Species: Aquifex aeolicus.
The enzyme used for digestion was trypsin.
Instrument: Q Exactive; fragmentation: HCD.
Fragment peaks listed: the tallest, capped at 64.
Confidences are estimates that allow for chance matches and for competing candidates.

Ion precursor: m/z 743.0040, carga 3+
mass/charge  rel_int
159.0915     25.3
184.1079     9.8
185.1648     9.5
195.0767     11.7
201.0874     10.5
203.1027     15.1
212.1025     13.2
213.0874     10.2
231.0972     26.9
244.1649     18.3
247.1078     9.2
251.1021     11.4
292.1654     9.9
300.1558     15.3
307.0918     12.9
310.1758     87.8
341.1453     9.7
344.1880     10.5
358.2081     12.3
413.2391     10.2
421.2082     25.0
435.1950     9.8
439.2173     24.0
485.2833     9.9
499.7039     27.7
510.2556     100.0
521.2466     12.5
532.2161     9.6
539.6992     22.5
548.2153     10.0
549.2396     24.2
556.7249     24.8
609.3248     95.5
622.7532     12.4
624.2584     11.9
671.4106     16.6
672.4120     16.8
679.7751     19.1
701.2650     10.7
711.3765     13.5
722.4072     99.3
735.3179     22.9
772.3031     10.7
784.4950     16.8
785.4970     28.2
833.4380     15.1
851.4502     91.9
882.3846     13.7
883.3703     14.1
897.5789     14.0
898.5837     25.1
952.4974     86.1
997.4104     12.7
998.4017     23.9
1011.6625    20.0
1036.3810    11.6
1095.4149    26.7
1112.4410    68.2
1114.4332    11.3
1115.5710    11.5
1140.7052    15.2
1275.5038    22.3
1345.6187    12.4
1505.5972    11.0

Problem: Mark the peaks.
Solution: 310.1758 = y_2 +YK | 439.2173 = y_3 +E | 510.2556 = y_4 +A | 609.3248 = y_5 +V | 722.4072 = y_6 +L | 851.4502 = y_7 +E | 952.4974 = y_8 +T | 1345.6187 = y_11 +DDY | 212.1025 = b_2 +NP | 341.1453 = b_3 +E | 549.2396 = b_5 +AH | 735.3179 = b_6 +W | 882.3846 = b_7 +F | 997.4104 = b_8 +D | 1112.4410 = b_9 +D | 556.7249 = b_9²⁺ | 1275.5038 = b_10 +Y | 1505.5972 = b_12 +TE | 292.1654 = y_2-H2O | 421.2082 = y_3-H2O | 833.4380 = y_7-H2O | 195.0767 = b_2-NH3 | 532.2161 = b_5-NH3 | 1095.4149 = b_9-NH3 | 548.2153 = b_9-NH3²⁺ | 679.7751 = b_11-H2O²⁺ | 184.1079 = a_2 | 521.2466 = a_5 | 201.0874 = internal EA | 203.1027 = internal TE-CO | 213.0874 = internal TE-H2O | 231.0972 = internal TE | 300.1558 = internal VAE | 413.2391 = internal ELVA | 435.1950 = internal PEAH | 159.0915 = Imm-W

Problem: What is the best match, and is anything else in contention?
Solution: NPEAHWFDDYTELVAEYK
Conf.: 0.99
Probably co-isolated: SGAQELLLTVLNPK [z=2] - 244.1649 = y_2 | 358.2081 = y_3 | 671.4106 = y_6 | 784.4950 = y_7 | 897.5789 = y_8